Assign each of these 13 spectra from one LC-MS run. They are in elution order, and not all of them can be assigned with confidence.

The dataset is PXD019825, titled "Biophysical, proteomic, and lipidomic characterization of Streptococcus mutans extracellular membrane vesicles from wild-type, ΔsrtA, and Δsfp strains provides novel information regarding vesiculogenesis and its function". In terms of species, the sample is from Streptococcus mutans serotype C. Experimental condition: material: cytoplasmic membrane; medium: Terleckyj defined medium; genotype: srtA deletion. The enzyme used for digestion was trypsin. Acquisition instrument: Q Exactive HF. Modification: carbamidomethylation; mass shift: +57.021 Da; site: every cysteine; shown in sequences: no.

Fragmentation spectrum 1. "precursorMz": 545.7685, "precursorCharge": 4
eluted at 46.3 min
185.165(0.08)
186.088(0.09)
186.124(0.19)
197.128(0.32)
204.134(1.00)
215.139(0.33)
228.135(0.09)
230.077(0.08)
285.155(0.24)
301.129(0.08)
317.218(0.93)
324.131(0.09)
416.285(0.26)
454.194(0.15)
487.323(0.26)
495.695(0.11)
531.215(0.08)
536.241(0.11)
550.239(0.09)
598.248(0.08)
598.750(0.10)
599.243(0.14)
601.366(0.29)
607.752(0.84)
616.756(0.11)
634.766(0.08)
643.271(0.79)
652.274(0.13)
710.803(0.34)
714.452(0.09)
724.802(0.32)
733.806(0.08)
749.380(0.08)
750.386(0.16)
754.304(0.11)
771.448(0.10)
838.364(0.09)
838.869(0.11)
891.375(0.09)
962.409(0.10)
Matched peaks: 204.134 (y2), 317.218 (y3), 416.285 (y4), 487.323 (y5), 601.366 (y6), 714.452 (y7), 616.756 (b10^2), 652.274 (b11^2), 733.806 (b12^2), 186.124 (y2-H2O), 454.194 (b4-H2O), 891.375 (b7-H2O), 962.409 (b8-H2O), 550.239 (b9-H2O^2), 607.752 (b10-H2O^2), 643.271 (b11-H2O^2), 724.802 (b12-H2O^2), 838.364 (b14-H2O^2), 215.139 (a2), 186.088 (internal-NA), 228.135 (internal-IN), 230.077 (internal-ND), 285.155 (internal-NAV), 301.129 (internal-YH), 324.131 (internal-AHD), 838.869 (b14-H2O^2 13C)
Peptide: EINDYHHAHDAYLNAVIGK
Confidence: 90%
Chemical formula: C97H142N28O30; Species: Streptococcus mutans

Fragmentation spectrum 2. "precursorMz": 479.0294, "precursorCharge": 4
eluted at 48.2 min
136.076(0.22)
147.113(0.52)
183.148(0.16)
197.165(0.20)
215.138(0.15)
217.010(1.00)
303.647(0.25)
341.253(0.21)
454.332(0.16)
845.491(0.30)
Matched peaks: 147.113 (y1), 341.253 (b3), 454.332 (b4)
Peptide: KIVLENEIETQKELVK
Confidence: 60%
Alternative assignments: other [40%]

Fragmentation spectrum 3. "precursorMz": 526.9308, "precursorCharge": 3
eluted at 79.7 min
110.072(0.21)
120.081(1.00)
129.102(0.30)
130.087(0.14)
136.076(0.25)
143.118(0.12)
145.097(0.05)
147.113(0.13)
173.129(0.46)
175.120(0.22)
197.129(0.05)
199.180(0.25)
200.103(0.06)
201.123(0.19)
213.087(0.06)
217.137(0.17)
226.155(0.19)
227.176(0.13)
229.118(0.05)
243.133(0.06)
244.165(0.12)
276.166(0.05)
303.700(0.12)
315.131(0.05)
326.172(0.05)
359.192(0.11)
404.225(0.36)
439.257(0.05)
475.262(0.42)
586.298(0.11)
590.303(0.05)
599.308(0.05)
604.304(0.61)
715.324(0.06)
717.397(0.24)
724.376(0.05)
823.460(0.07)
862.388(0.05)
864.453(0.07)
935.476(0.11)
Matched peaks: 175.120 (y1), 276.166 (y2), 404.225 (y4), 475.262 (y5), 604.304 (y6), 717.397 (y7), 359.192 (y7^2), 864.453 (y8), 201.123 (b2), 715.324 (b7), 862.388 (b8), 586.298 (y6-H2O), 173.129 (a2), 200.103 (internal-AQ), 243.133 (internal-LE), 315.131 (internal-DAQ), 120.081 (imm(F))
Peptide: SLEDAQAFIEAGATR
Confidence: 99%
Chemical formula: C67H107N19O25; Species: Streptococcus mutans

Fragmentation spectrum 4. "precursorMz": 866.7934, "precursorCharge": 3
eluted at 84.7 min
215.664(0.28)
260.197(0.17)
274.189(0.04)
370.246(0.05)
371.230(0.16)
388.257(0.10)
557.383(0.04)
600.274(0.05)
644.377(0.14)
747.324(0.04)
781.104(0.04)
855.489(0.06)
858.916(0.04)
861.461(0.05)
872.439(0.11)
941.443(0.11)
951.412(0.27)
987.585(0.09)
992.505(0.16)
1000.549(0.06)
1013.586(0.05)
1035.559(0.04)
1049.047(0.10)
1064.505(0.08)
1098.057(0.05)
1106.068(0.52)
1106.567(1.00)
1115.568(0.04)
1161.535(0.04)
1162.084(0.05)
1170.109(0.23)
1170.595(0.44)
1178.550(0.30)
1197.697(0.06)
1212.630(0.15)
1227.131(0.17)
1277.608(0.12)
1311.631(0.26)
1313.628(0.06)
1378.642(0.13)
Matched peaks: 260.197 (y2), 388.257 (y3), 855.489 (y8), 644.377 (y11^2), 600.274 (b5), 941.443 (b8), 1311.631 (b12), 872.439 (b15^2), 1106.068 (b20^2), 1170.109 (b21^2), 370.246 (y3-H2O), 371.230 (y3-NH3), 1106.567 (b20^2 13C)
Peptide: EENARPLMIAADIYRPAAIDQLK
Confidence: 90%
Chemical formula: C114H188N32O35S; Species: Streptococcus mutans

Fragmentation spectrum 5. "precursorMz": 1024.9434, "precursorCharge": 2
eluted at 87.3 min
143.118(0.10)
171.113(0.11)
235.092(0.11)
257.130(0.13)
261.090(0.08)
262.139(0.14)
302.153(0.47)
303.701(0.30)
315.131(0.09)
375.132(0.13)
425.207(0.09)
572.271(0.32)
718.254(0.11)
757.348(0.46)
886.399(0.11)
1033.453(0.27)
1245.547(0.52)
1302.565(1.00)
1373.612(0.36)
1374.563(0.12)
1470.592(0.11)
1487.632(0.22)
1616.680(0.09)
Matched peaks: 262.139 (y2), 425.207 (y3), 572.271 (y4), 757.348 (y6), 886.399 (y7), 1033.453 (y8), 1245.547 (y10), 1302.565 (y11), 1373.612 (y12), 1487.632 (y13), 1616.680 (y14), 171.113 (b2), 302.153 (b3), 1470.592 (y13-NH3), 143.118 (a2), 261.090 (internal-ME), 315.131 (internal-ENA), 375.132 (internal-MEN)
Peptide: GIMMENAGPDFEGQFYDK
Confidence: 99%
Chemical formula: C90H129N21O30S2; Species: Streptococcus mutans

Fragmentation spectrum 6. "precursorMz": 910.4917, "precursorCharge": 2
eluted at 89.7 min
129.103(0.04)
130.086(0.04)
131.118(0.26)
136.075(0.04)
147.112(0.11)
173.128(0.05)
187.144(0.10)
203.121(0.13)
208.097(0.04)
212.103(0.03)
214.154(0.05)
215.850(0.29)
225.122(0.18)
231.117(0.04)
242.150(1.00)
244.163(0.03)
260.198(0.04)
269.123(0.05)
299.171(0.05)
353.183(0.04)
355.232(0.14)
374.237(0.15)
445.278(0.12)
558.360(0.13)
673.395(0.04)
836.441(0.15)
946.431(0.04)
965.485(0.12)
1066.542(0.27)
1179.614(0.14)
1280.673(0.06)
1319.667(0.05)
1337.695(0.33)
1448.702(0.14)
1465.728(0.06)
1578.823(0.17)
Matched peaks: 147.112 (y1), 260.198 (y2), 374.237 (y3), 445.278 (y4), 558.360 (y5), 673.395 (y6), 836.441 (y7), 965.485 (y8), 1066.542 (y9), 1179.614 (y10), 1280.673 (y11), 1337.695 (y12), 1465.728 (y13), 1578.823 (y14), 242.150 (b2), 355.232 (b3), 129.103 (y1-H2O), 130.086 (y1-NH3), 1319.667 (y12-H2O), 1448.702 (y13-NH3), 225.122 (b2-NH3), 214.154 (a2), 299.171 (internal-IQG), 136.075 (imm(Y))
Peptide: LQIQGTLTEYDLANIK
Confidence: 99%
Chemical formula: C81H134N20O27; Species: Streptococcus mutans

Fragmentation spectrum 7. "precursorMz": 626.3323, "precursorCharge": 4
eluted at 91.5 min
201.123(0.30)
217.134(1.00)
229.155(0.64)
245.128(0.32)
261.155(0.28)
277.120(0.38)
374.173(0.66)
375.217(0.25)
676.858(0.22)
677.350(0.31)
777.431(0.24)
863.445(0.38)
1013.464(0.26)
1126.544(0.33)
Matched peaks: 261.155 (y2), 1013.464 (y9), 1126.544 (y10), 676.858 (y12^2), 863.445 (y15^2), 777.431 (b6), 374.173 (internal-PFE)
Peptide: KKFPFEPFELLLDHDSANLNK
Confidence: 90%
Chemical formula: C117H176N28O33; Species: Streptococcus mutans

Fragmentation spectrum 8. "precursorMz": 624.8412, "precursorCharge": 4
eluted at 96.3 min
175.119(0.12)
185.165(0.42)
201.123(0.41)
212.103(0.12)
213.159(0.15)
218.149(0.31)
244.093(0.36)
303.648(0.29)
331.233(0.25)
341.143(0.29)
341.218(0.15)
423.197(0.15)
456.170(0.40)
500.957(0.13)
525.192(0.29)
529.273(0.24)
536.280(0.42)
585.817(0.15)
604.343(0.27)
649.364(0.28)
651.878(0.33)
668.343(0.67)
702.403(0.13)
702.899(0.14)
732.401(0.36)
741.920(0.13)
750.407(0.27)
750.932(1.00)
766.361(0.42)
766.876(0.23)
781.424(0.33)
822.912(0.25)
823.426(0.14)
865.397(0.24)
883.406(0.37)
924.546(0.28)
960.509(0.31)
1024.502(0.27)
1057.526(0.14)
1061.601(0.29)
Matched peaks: 218.149 (y2), 331.233 (y3), 924.546 (y8), 1061.601 (y9), 651.878 (y12^2), 702.403 (y13^2), 750.932 (y14^2), 500.957 (y14^3), 213.159 (b2), 341.218 (b3), 883.406 (b8), 201.123 (y2-NH3), 741.920 (y14-H2O^2), 865.397 (b8-H2O), 185.165 (a2), 341.143 (internal-PNE), 456.170 (internal-PNED), 702.899 (y13^2 13C)
Peptide: LVQPNEDSIPTAGLHTIEHLLAK
Confidence: 90%
Chemical formula: C111H182N30O35; Species: Streptococcus mutans

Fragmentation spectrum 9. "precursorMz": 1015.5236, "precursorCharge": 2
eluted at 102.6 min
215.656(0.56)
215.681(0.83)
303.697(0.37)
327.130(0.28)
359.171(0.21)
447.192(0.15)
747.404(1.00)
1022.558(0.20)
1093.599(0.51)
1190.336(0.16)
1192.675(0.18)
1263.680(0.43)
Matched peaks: 747.404 (y6), 1022.558 (y8), 1093.599 (y9), 1192.675 (y10), 327.130 (b4-H2O), 359.171 (internal-PNF)
Peptide: DGTAFFQAVAFKPNFIEK
Confidence: 60%
Alternative assignments: other [40%]

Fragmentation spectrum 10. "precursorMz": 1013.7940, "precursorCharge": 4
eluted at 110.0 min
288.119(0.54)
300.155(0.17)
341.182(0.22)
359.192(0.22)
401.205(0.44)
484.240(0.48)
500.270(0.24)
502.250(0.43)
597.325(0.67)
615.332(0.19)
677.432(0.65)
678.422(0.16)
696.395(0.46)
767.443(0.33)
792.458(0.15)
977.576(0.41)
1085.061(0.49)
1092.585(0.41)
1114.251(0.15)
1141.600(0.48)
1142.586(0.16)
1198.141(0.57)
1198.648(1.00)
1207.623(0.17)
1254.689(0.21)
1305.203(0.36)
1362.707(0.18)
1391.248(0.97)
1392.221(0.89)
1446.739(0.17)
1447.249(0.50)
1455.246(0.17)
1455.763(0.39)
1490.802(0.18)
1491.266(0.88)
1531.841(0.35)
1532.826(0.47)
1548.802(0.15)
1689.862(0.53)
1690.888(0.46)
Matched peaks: 677.432 (y5), 792.458 (y6), 977.576 (y8), 1092.585 (y9), 1207.623 (y10), 1531.841 (y13), 1085.061 (y19^2), 1141.600 (y20^2), 1198.141 (y21^2), 1254.689 (y22^2), 1305.203 (y23^2), 1362.707 (y24^2), 1391.248 (y25^2), 1455.246 (y26^2), 1490.802 (y27^2), 502.250 (b5), 615.332 (b6), 1446.739 (y26-NH3^2), 484.240 (b5-H2O), 597.325 (b6-H2O), 696.395 (b7-H2O), 767.443 (b8-H2O), 288.119 (internal-TGE), 300.155 (internal-GEL), 359.192 (internal-ASSL), 1198.648 (y21^2 13C), 1447.249 (y26-NH3^2 13C)
Peptide: TLTGELVASSLAQGDTILIENHVGTPVKDDGKDYLIIR
Confidence: 90%
Chemical formula: C178H295N47O60; Species: Streptococcus mutans

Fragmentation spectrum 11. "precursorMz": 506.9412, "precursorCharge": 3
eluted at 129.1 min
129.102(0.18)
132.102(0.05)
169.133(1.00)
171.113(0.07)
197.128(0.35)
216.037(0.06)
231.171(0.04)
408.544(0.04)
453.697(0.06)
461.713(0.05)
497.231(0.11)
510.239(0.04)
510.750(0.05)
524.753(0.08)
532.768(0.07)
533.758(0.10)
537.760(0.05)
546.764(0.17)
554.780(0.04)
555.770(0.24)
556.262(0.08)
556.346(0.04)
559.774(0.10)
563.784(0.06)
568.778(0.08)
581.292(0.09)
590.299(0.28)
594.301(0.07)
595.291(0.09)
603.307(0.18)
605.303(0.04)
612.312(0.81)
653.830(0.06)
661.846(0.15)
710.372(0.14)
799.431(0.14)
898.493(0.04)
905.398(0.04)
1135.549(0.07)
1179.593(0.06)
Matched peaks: 710.372 (y13^2), 171.113 (b2), 129.102 (y1-H2O)
Peptide: VATLEGLPESIFDK
Confidence: 60%
Alternative assignments: other [40%]

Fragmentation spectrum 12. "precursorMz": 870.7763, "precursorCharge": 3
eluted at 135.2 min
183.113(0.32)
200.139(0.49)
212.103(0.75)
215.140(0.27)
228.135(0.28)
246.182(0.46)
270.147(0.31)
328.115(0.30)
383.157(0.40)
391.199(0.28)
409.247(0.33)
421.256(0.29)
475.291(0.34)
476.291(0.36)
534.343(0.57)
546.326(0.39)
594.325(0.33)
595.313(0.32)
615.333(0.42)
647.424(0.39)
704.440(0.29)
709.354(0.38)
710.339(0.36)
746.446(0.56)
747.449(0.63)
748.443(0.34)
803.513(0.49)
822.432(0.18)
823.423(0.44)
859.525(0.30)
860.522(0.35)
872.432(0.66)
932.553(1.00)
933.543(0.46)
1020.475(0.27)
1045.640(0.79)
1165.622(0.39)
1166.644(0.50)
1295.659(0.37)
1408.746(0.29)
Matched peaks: 246.182 (y2), 475.291 (y4), 546.326 (y5), 746.446 (y7), 859.525 (y8), 228.135 (b2), 391.199 (b3), 421.256 (y8-H2O^2), 200.139 (a2), 328.115 (internal-PDD)
Peptide: QVYLTSPDDWLQSSMISLATQVK
Confidence: 90%
Chemical formula: C116H184N28O38S

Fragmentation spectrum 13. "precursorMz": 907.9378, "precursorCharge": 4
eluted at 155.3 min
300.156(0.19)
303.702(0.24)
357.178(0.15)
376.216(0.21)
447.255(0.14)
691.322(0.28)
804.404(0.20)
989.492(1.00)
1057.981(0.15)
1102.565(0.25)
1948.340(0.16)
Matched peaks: 376.216 (y3), 447.255 (y4), 691.322 (y6), 804.404 (y7), 989.492 (y9), 1102.565 (y10), 300.156 (b3)
Peptide: EAVVDPDDRETLQDMTVQAINDALGQIEDATQK
Confidence: 60%
Alternative assignments: other [40%]